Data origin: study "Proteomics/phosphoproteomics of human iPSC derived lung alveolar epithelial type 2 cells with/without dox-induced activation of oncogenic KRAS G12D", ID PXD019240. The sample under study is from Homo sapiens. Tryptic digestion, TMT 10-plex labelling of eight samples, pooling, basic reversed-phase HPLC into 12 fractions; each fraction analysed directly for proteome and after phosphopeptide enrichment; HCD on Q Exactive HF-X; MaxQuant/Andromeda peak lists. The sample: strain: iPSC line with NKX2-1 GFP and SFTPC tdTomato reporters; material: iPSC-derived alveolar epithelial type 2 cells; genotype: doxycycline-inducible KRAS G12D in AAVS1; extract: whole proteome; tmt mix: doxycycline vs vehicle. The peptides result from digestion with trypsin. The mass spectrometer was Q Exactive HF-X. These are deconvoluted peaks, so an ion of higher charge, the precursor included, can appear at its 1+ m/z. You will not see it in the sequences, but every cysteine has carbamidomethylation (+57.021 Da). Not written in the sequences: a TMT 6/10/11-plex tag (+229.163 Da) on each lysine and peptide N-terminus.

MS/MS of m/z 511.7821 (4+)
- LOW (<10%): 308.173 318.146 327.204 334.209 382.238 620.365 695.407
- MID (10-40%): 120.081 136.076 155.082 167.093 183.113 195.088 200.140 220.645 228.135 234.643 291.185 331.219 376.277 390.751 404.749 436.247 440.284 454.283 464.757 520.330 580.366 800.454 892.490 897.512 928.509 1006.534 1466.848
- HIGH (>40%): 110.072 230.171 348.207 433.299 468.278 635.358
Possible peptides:
* WGLAWVSSQFYNK [90%]
Modified residues: only the fixed ones
Chemical formula: C93[13C]8H144N20[15N]2O23
Monoisotopic mass: 2043.0984 Da
Bond coverage: 3 of 12
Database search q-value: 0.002
Protein: Beclin-1 (BECN1, Q14457)
Location: 438-450
Precursor neutral mass: 2043.099 Da
Order not fixed by the main ion series: W1-S8, F10-N12
Fragment matches: 120.081: Imm-F | 136.076: Imm-Y | 230.171: tag ion | 376.277: y(1) | 464.757: y(5)++ | 800.454: y(4) | 928.509: y(5)